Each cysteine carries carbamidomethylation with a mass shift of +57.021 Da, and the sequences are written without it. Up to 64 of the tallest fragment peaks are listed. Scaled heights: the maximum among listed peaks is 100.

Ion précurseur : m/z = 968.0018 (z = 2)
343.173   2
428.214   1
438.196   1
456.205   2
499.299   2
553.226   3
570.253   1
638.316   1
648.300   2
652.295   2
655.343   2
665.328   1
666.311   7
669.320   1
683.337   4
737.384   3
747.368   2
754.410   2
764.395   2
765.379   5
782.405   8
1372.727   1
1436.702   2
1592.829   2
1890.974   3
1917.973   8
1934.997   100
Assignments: 343.17 b3, 499.30 y5, 1436.70 b13, 1592.83 y15, 1935.00 p
Top hit: RGEPEEVTPQALEAGPVR, probability 0.60
Neutral mass: 1933.989 Da

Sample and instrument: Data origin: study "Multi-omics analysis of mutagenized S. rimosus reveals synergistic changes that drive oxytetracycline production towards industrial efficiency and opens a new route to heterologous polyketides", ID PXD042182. The sample is from Streptomyces rimosus subsp. rimosus. Experimental condition: material: cells. For digestion, trypsin was used. The mass spectrometer was Q Exactive HF. Fragment peaks have been charge-reduced to 1+ wherever their charge could be determined.